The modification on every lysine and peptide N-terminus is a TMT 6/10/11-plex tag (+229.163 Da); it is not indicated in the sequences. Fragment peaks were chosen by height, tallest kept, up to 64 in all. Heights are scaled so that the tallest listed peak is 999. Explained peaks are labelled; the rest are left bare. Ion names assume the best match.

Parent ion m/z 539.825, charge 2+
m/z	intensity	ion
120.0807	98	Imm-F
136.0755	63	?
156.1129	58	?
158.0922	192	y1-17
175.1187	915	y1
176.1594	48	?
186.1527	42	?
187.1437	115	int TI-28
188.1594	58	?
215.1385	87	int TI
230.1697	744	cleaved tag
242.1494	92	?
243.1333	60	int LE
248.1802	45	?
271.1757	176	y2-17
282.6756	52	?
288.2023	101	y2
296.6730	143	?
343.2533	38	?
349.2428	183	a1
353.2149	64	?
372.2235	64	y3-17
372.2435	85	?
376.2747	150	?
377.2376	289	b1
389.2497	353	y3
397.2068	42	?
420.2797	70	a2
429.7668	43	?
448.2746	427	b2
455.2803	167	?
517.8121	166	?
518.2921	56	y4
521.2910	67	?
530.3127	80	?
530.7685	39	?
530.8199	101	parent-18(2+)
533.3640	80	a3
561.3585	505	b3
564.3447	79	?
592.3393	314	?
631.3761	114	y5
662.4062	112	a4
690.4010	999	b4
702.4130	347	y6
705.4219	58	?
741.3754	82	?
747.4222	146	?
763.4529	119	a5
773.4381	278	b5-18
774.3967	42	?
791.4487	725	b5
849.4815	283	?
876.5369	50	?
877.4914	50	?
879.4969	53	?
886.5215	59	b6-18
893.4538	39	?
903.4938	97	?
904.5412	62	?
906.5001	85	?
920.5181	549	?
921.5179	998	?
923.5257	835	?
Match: FALETIR
Probability: 0.99
Modified residues: only the fixed ones
Formula: C47[13C]4H84N11[15N]O13
Calculated monoisotopic mass: 1077.6385 Da
Intensity explained: 58%
Backbone bonds with an ion: 6 of 6
Measured neutral mass: 1077.635 Da
Stretches of unproven order: none

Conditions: The sample derives from Drosophila melanogaster. Digested with trypsin. Spectra from Orbitrap Fusion, fragmentation method HCD.